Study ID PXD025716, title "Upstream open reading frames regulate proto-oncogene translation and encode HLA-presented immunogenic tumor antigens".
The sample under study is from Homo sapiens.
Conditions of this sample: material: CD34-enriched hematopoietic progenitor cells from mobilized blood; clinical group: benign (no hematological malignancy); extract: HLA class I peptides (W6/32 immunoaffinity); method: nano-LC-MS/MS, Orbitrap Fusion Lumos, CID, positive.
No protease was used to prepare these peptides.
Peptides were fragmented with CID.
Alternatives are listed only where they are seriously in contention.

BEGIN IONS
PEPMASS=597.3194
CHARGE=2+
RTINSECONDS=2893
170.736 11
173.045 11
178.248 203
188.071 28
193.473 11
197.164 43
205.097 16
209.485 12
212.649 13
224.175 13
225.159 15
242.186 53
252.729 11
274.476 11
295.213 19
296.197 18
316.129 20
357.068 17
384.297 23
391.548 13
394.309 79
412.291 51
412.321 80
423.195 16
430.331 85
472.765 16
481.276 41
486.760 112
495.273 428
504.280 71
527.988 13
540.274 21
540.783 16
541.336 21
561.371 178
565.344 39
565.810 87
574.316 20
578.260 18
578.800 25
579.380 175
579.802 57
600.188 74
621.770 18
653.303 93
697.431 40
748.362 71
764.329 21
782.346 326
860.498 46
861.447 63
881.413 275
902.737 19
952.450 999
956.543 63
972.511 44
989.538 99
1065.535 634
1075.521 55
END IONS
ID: KLAVERYEW
Match confidence: high
Close rivals: none
PTMs: none; Precursor error: +0.2 ppm; Intensity explained: 66%; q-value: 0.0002; Order not shown by the fragments: none
What each peak is: {"y1": 205.097, "b2-H2O": 224.175, "b2-NH3": 225.159, "b2": 242.186, "b3-H2O": 295.213, "b3-NH3": 296.197, "y2-H2O": 316.129, "a4": 384.297, "b4": 412.291, "b8-NH3^2": 486.760, "b8^2": 495.273, "b5": 541.336, "internal-ERYE": 578.260, "y4": 653.303, "b6": 697.431, "y5-H2O": 764.329, "y5": 782.346, "b7": 860.498, "y6": 881.413, "y7": 952.450, "b8-NH3": 972.511, "b8": 989.538, "y8": 1065.535}